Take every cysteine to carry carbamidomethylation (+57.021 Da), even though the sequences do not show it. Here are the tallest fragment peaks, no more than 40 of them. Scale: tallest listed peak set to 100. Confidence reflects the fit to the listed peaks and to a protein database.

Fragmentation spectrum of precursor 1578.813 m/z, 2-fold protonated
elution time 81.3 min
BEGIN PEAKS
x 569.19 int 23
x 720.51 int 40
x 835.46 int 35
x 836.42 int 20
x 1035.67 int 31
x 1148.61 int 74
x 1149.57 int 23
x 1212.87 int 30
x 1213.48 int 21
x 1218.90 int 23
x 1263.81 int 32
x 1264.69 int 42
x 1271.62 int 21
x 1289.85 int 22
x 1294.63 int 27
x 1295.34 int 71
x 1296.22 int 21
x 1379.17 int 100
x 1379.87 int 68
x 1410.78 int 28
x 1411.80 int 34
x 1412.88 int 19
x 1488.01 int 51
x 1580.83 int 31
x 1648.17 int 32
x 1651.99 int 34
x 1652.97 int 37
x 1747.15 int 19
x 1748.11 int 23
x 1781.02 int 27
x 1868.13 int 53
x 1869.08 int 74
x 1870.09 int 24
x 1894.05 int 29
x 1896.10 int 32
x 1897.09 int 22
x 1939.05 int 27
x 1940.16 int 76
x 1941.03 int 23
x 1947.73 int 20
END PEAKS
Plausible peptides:
1) TGELPAPQTPLLASEAGLFDLTVDDLMDVK | fairly high, 90%
Chemical formula: C140H226N32O48S; Theoretical neutral mass: 3155.5948 Da; Explained intensity: 56%; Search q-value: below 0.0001; Observed mass: 3155.611 Da; Residues the ladder does not order: T1-L4, P5-A6, P7-L12, G17-L18, T22-V23, D25-K30
What each peak is: 1379.17 = y26++, 1869.08 = y17 isotope, 1148.61 = y10, 1868.13 = y17, 720.51 = y6, 1652.97 = y15 isotope, 835.46 = y7, 1651.99 = y15, 1263.81 = y11, 1035.67 = y9, 1580.83 = y14, 1894.05 = b19, 1410.78 = y12, 1294.63 = y24++, 1781.02 = y16, 1939.05 = y18, 1218.90 = b12, 1149.57 = y10 isotope, 1748.11 = b18 isotope, 1289.85 = b13, 836.42 = y7 isotope, 1747.15 = b18

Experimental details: Sample origin: Cutibacterium granulosum DSM 20700. Protein cleavage by trypsin. Acquired on Orbitrap Fusion Lumos with CID. Fragments were measured at unit resolution, so match them within 0.5 m/z.